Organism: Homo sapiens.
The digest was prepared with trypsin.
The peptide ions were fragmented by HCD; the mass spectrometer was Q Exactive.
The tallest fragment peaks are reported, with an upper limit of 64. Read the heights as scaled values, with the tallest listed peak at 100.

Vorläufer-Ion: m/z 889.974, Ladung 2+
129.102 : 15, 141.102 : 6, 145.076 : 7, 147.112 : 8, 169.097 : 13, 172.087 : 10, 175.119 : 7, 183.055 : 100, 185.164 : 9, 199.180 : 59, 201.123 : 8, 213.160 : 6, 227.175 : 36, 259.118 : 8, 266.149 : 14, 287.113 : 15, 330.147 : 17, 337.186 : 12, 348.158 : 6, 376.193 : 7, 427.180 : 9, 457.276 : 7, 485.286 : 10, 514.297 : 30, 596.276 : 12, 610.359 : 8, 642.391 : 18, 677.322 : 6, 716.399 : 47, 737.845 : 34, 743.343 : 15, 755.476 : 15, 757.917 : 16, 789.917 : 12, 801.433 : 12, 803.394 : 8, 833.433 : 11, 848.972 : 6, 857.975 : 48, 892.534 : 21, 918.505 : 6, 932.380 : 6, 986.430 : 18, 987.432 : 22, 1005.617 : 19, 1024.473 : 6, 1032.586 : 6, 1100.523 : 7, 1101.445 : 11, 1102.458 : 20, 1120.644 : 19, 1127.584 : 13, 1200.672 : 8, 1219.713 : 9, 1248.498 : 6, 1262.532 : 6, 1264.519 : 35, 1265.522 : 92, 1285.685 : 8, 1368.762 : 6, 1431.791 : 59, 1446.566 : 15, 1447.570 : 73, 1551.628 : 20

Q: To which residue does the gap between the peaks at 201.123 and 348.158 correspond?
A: The gap comes to 147.035. The residue that fits is methionine (M) with oxidation, residue mass 147.035.

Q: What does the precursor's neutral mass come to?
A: Take the m/z, subtract 1.00728, multiply what remains by 2, and you get 1777.933 Da.

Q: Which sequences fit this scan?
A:
1) ISM[Oxidation]PDVDLHLKGPNVK	99%

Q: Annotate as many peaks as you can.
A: 129.102 = y1-H2O, 147.112 = y1, 201.123 = b2, 330.147 = b3-H2O, 348.158 = b3, 427.180 = PDVD internal, 457.276 = y4, 514.297 = y5, 610.359 = y11++, 642.391 = y6, 677.322 = PDVDLH internal, 716.399 = y13++, 755.476 = y7, 757.917 = y14-CH4SO++, 789.917 = y14++, 801.433 = y15-CH4SO++, 833.433 = y15++, 857.975 = prec-CH4SO++, 892.534 = y8, 1005.617 = y9, 1024.473 = b9, 1120.644 = y10, 1219.713 = y11, 1431.791 = y13

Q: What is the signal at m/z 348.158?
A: The peak at m/z 348.158 comes from b3, that is, the first 3 residues (ISM), charge 1+.

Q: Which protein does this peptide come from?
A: Neuroblast differentiation-associated protein AHNAK (AHNAK, Q09666), residues 818 to 833.

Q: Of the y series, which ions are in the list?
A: y1, y4, y5, y6, y7, y8, y9, y10, y11, y13, y14 and y15.